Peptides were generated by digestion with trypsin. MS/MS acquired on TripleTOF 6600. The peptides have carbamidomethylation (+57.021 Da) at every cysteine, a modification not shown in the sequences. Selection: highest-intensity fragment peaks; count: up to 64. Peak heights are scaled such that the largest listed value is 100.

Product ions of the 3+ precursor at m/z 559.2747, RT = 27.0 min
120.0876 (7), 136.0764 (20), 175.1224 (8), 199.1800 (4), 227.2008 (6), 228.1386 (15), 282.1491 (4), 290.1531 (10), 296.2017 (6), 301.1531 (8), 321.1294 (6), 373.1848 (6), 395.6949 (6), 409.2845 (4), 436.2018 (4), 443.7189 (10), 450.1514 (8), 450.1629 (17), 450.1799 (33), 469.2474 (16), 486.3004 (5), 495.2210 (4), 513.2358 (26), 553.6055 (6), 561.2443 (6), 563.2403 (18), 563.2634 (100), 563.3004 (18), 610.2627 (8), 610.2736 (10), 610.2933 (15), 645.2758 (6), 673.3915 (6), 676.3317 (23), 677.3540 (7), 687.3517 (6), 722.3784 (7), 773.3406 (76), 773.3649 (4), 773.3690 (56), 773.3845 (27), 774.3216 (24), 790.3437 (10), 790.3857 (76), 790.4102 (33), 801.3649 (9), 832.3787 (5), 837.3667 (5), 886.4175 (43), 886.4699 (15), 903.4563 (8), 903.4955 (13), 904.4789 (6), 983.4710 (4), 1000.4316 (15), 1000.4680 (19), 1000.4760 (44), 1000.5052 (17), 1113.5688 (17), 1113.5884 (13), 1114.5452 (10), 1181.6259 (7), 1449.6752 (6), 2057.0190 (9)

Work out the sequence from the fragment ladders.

Precursor m/z 559.2747 at 3+ works out to 1674.802 Da neutral mass.

y series (read from the C-terminus; start 19.018, water plus a proton):
y1 175.1224: +156.1046 = R
y2 290.1531: +115.0307 = D
y3 450.1799: +160.0268 = C(+57.02)
y4 563.2634: +113.0835 = L/I
y5 676.3317: +113.0683 = L/I
y6 790.3857: +114.0540 = N
y7 903.4563: +113.0706 = L/I
MH+ - last y ion: 772.35 = unidentified residues

Start at 1.007 (a proton) and follow the b series from the N-terminus:
b? 301.1531: +300.1458 = unidentified residues
b? 513.2358: +212.0827 = a gap that may be D + P (this step gives no order)
b? 610.2736: +97.0378 = P
b? 773.3406: +163.0670 = Y
b? 886.4175: +113.0769 = L/I
b? 1000.4760: +114.0585 = N
b? 1113.5688: +113.0928 = L/I

These steps get as far as (300.1458 Da)(212.0827 Da)PYLNLLCDR, leaving the gaps open. Leu and Ile weigh the same, so both are written L.

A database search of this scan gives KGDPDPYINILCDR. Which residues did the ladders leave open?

300.1458 Da is KGD, whose residues add up to 300.143.
212.0827 Da is PD, whose residues add up to 212.080.
Total: 1674.804 Da calculated, 1674.802 Da from the precursor.

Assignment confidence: 99%
Peaks accounted for: 136.0764 -> imm. Y, 175.1224 -> y(1), 228.1386 -> internal IN, 290.1531 -> y(2), 301.1531 -> b(3), 395.6949 -> y(6)++, 443.7189 -> b(8)++, 450.1799 -> y(3), 495.2210 -> b(5)-H2O, 513.2358 -> b(5), 553.6055 -> prec-NH3+++, 563.2634 -> y(4), 610.2736 -> b(6), 676.3317 -> y(5), 773.3406 -> b(7), 773.3649 -> y(6)-NH3, 790.3857 -> y(6), 886.4175 -> b(8), 886.4699 -> y(7)-NH3, 903.4563 -> y(7), 983.4710 -> b(9)-NH3, 1000.4760 -> b(9), 1113.5688 -> b(10)